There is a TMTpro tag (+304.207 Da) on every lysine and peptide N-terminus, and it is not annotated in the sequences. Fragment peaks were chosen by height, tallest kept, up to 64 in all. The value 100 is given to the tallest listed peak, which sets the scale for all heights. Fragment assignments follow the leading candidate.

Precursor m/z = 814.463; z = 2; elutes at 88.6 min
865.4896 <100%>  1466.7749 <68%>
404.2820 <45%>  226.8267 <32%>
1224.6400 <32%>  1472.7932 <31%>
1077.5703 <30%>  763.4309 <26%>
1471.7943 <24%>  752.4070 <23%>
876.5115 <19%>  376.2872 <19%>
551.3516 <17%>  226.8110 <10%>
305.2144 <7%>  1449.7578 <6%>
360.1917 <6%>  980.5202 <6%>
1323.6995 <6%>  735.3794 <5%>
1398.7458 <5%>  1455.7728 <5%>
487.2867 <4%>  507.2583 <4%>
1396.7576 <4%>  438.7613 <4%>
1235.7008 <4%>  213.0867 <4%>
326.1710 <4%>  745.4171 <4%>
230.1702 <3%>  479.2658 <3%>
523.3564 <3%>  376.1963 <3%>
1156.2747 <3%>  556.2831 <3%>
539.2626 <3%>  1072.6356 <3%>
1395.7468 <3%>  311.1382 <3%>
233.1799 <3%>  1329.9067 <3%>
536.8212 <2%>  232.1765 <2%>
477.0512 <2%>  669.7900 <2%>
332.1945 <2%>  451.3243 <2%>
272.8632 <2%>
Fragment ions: {"y4": 556.2831, "y6": 752.4070, "y7": 865.4896, "y8": 980.5202, "y9": 1077.5703, "y10": 1224.6400, "b1": 404.2820, "b2": 551.3516, "b4": 763.4309, "b5": 876.5115, "b7": 1072.6356, "b8": 1235.7008, "y3-NH3": 376.1963, "y4-NH3": 539.2626, "y6-NH3": 735.3794, "b4-H2O": 745.4171, "a1": 376.2872, "a2": 523.3564, "int. PD": 213.0867, "int. YF": 311.1382, "int. PDI": 326.1710, "int. PVY": 360.1917, "int. PVYF": 507.2583, "cleaved tag": 305.2144}
Top hit: VFPDIPVYFAR - 0.99
Molecular formula: C74[13C]7H119N15[15N]2O18
Calculated mass: 1626.9095 Da
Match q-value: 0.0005
Protein: Predicted metal-dependent hydrolase (Bd3303, Q6MI67)
Protein positions: 76-86
Protein's organism: Bdellovibrio bacteriovorus
Measured neutral mass: 1626.911 Da
Order taken from the database: P6-V7, F9-R11

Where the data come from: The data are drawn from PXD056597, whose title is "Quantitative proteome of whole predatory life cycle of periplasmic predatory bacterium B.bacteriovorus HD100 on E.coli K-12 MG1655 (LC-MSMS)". The biological material was derived from Bdellovibrio bacteriovorus HD100. Sample conditions: strain: HD100 and K-12 MG1655; material: cell pellet; genotype: wild type; medium: Ca/HEPES buffer. The digesting enzyme was trypsin. These spectra were measured on Orbitrap Fusion Lumos.